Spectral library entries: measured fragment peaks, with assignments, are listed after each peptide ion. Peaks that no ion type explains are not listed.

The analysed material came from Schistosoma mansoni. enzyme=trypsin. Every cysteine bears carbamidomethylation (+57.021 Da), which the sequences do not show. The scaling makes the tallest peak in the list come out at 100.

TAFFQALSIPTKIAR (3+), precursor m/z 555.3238
* mz[120.08] = 88 immonium F
* mz[145.10] = 35 a(2)
* mz[157.13] = 6 int. AL-CO
* mz[173.09] = 22 b(2)
* mz[173.13] = 8 int. LS-CO
* mz[175.12] = 10 y(1)
* mz[183.11] = 2 int. LS-H2O
* mz[185.13] = 2 int. AL
* mz[199.11] = 2 int. PT
* mz[201.12] = 6 int. LS
* mz[267.15] = 12 int. FF-CO
* mz[272.16] = 2 int. ALS
* mz[295.14] = 2 int. FF
* mz[327.20] = 2 int. PTK
* mz[347.17] = 6 int. FQA
* mz[423.20] = 4 int. FFQ
* mz[494.24] = 3 int. AFFQ
* mz[588.38] = 7 y(5)
* mz[685.44] = 100 y(6)
* mz[798.52] = 9 y(7)
* mz[885.55] = 50 y(8)
* mz[998.63] = 26 y(9)
* mz[1069.68] = 26 y(10)
ID confidence: confident

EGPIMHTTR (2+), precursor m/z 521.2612
* mz[86.10] = 18 immonium L/I
* mz[102.06] = 5 a(1)
* mz[104.05] = 2 immonium M
* mz[110.07] = 10 immonium H
* mz[127.09] = 3 int. GP-CO
* mz[155.08] = 8 int. GP
* mz[169.06] = 6 b(2)-H2O
* mz[175.12] = 12 y(1)
* mz[183.15] = 29 int. PI-CO
* mz[187.07] = 5 b(2)
* mz[211.14] = 8 int. PI
* mz[266.11] = 19 b(3)-H2O
* mz[268.17] = 4 int. GPI
* mz[269.11] = 5 int. MH
* mz[276.17] = 6 y(2)
* mz[284.12] = 5 b(3)
* mz[323.16] = 2 y(5)²⁺
* mz[342.18] = 2 int. PIM
* mz[359.20] = 2 y(3)-H2O
* mz[371.19] = 4 y(6)-NH3²⁺
* mz[377.21] = 26 y(3)
* mz[379.20] = 7 b(4)-H2O
* mz[428.23] = 2 y(7)²⁺
* mz[496.26] = 6 y(4)-H2O
* mz[514.27] = 81 y(4)
* mz[627.30] = 5 y(5)-H2O
* mz[645.31] = 100 y(5)
* mz[647.30] = 2 b(6)-H2O
* mz[741.37] = 18 y(6)-NH3
* mz[758.40] = 33 y(6)
* mz[855.45] = 6 y(7)
ID confidence: confident

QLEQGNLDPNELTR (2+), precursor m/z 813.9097
* mz[175.12] = 5 y(1)
* mz[214.16] = 11 a(2)
* mz[224.14] = 5 b(2)-H2O
* mz[225.12] = 6 b(2)-NH3
* mz[240.10] = 5 int. EQ-H2O
* mz[242.15] = 6 b(2)
* mz[258.11] = 2 int. EQ
* mz[276.17] = 3 y(2)
* mz[341.15] = 1 int. PNE
* mz[353.18] = 6 b(3)-H2O
* mz[354.16] = 4 b(3)-NH3
* mz[371.19] = 5 b(3)
* mz[389.25] = 4 y(3)
* mz[454.23] = 1 int. PNEL
* mz[481.24] = 2 b(4)-H2O
* mz[539.25] = 2 b(5)-NH3
* mz[632.33] = 1 y(5)
* mz[711.38] = 1 y(6)-H2O
* mz[712.36] = 4 y(6)-NH3
* mz[729.39] = 100 y(6)
* mz[766.38] = 2 b(7)-NH3
* mz[826.40] = 1 y(7)-H2O
* mz[844.42] = 16 y(7)
* mz[880.41] = 9 b(8)-H2O
* mz[957.50] = 6 y(8)
* mz[1071.54] = 6 y(9)
* mz[1111.53] = 3 y(10)-NH3
* mz[1128.56] = 23 y(10)
* mz[1239.60] = 5 y(11)-NH3
* mz[1256.62] = 10 y(11)
* mz[1368.64] = 2 y(12)-NH3
* mz[1385.67] = 10 y(12)
ID confidence: confident